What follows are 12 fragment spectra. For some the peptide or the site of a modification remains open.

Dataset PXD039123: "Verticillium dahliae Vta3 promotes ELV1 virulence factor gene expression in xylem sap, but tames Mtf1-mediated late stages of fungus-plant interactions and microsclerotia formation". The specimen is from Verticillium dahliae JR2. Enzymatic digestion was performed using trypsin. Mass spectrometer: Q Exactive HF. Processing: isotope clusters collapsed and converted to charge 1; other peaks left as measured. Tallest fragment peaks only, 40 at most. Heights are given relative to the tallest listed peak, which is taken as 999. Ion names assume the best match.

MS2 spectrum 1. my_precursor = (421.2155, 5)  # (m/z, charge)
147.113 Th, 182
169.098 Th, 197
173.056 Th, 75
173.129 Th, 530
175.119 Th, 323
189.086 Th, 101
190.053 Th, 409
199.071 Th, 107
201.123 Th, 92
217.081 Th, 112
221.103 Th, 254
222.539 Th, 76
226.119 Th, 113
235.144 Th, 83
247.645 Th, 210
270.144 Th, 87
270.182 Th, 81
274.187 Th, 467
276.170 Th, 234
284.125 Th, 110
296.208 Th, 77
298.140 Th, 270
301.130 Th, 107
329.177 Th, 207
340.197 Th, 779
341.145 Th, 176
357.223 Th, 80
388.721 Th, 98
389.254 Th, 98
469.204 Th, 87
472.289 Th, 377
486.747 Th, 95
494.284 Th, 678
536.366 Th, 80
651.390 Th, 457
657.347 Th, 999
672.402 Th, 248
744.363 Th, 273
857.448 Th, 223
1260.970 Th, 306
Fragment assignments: nothing assigned
Potential peptides: no peptide assigned

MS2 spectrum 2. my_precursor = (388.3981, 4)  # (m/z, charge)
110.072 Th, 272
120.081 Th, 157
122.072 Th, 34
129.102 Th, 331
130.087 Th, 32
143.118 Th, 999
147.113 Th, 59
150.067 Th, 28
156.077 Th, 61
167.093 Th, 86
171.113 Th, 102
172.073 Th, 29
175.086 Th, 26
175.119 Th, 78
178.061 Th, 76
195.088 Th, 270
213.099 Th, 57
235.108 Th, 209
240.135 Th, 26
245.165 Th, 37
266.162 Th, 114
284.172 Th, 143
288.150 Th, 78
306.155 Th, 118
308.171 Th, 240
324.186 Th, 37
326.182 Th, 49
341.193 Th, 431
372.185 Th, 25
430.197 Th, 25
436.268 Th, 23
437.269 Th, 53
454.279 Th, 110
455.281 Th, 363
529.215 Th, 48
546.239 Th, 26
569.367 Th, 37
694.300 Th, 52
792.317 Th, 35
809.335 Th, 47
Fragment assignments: nothing assigned
Potential peptides: no peptide assigned

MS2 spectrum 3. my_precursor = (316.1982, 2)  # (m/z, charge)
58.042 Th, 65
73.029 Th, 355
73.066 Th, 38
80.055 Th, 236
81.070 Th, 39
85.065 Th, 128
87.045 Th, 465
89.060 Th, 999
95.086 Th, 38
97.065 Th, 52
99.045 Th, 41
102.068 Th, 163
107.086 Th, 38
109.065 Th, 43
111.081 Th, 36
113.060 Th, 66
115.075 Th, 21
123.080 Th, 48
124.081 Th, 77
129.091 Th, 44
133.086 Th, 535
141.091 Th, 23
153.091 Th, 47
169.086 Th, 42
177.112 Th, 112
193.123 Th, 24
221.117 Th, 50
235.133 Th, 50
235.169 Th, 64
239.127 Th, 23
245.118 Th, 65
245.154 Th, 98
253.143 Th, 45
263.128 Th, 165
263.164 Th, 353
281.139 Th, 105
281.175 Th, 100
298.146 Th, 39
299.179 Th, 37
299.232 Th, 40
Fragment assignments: nothing assigned
Potential peptides: no confident match

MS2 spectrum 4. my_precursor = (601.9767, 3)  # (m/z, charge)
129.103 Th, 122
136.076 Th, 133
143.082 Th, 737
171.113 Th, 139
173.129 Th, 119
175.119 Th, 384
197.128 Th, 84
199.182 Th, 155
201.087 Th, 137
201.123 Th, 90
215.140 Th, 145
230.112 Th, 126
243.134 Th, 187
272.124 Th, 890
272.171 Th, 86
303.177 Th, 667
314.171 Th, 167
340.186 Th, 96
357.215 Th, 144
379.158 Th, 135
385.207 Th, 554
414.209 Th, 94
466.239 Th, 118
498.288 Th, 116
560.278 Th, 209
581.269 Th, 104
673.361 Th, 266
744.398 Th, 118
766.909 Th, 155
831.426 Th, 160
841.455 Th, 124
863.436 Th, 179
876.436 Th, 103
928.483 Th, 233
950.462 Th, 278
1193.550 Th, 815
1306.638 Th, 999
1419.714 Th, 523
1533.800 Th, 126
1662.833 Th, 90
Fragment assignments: nothing assigned
Potential peptides: not identified

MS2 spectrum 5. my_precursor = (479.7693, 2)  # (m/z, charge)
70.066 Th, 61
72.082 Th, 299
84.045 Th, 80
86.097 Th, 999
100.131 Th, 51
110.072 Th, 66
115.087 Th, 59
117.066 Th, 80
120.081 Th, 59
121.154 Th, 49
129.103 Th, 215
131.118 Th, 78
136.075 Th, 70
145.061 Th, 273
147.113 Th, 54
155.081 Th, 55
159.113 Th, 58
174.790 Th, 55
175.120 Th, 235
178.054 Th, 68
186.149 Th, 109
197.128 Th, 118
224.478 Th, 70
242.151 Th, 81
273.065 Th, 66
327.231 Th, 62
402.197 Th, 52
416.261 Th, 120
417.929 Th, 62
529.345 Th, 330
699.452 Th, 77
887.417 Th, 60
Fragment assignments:
84.045 immonium Q-NH3
86.097 immonium L/I
117.066 a2
145.061 b2
175.120 y1
242.151 internal IQ
416.261 y3
529.345 y4
699.452 y6
Potential peptides:
* SGDGLIQIR, 85%
Modified residues: none; Molecular formula: C40H71N13O14

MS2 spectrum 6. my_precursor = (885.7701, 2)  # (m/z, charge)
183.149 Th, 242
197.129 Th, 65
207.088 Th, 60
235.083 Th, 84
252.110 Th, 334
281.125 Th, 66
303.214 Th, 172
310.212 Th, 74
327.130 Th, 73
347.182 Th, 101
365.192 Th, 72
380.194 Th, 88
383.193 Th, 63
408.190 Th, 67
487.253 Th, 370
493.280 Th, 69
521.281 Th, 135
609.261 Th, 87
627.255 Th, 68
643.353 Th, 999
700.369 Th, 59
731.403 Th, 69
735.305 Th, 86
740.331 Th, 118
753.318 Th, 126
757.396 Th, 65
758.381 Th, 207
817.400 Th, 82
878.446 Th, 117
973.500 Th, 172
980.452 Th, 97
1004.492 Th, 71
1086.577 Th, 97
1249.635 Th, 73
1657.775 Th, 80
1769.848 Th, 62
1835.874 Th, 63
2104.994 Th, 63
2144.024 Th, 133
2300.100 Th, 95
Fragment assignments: nothing assigned
Potential peptides: not identified

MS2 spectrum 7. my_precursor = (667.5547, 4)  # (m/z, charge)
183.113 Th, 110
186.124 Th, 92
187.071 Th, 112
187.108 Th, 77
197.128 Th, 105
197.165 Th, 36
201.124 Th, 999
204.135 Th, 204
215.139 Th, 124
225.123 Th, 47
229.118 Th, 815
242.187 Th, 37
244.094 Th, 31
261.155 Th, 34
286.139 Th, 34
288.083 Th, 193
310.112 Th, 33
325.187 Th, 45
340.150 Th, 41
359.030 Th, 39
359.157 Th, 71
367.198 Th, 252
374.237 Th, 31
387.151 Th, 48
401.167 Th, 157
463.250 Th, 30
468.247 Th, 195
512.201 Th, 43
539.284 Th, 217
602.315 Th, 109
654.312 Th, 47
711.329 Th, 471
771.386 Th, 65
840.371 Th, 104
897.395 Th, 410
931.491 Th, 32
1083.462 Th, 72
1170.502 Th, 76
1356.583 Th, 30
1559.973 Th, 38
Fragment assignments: nothing assigned
Potential peptides: no reliable match

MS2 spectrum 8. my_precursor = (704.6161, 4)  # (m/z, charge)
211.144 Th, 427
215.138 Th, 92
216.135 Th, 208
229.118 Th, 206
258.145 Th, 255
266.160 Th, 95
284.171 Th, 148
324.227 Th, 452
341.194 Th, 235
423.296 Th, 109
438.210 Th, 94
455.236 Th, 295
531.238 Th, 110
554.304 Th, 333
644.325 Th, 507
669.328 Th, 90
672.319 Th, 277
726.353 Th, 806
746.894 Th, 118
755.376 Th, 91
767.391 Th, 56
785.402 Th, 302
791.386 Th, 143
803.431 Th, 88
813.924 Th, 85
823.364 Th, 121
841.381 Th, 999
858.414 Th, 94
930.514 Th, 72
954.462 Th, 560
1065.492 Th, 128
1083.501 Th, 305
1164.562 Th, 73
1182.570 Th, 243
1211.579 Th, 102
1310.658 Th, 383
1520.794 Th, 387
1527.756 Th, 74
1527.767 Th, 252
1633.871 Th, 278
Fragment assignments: nothing assigned
Potential peptides: not identified

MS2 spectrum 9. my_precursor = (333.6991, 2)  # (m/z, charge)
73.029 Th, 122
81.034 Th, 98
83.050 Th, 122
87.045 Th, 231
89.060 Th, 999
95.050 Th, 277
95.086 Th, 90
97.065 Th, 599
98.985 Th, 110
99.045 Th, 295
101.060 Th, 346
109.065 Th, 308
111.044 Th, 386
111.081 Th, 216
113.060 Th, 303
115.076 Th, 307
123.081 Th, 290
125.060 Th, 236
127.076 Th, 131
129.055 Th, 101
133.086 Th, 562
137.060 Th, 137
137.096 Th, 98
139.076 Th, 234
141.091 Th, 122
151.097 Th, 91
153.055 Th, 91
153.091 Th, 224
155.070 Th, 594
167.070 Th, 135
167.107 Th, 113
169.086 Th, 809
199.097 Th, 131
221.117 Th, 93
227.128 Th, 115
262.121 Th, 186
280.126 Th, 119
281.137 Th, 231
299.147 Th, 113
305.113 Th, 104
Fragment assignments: nothing assigned
Potential peptides: not identified

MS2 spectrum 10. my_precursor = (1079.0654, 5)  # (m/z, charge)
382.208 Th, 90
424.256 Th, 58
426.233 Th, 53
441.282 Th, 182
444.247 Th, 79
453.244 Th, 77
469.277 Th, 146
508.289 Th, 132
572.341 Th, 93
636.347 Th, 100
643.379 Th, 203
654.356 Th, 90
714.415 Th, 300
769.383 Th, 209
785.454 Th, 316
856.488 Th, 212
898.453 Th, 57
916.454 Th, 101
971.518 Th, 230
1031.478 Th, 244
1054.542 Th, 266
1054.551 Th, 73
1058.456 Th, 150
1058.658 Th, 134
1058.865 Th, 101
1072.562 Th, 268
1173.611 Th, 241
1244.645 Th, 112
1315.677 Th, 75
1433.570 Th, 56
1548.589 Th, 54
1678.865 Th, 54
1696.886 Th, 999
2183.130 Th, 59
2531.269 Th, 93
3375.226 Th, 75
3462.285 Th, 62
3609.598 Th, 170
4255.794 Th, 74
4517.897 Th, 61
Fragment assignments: nothing assigned
Potential peptides: no reliable match

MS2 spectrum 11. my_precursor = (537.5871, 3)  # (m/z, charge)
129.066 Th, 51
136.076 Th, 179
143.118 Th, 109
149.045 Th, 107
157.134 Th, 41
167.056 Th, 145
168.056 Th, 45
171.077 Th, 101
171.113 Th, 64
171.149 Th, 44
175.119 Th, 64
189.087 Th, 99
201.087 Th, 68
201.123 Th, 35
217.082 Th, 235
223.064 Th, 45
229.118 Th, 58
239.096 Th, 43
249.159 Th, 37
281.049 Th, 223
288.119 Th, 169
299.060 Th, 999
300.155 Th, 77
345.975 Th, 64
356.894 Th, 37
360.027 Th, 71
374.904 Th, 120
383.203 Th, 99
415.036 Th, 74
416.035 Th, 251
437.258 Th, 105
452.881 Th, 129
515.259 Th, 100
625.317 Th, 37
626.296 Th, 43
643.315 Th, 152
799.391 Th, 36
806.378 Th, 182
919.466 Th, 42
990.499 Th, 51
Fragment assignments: nothing assigned
Potential peptides: no peptide assigned

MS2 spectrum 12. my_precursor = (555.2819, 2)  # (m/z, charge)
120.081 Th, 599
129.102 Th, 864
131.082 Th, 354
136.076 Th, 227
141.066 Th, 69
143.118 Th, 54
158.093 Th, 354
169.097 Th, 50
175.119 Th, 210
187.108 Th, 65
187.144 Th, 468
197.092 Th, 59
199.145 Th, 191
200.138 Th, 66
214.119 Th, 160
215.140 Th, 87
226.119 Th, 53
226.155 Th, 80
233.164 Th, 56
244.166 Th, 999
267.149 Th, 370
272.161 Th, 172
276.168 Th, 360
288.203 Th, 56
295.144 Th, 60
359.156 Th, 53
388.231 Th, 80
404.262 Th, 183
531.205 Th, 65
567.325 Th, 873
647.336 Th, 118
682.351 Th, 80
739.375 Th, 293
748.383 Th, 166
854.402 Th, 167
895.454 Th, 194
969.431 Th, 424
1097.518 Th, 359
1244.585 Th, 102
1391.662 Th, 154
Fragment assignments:
120.081 immonium F
158.093 y1-NH3
175.119 y1
197.092 b2-NH3
214.119 b2
288.203 y2
647.336 y5
748.383 y6
895.454 y7
Potential peptides:
* VNFTTEEIR at M+1, 80%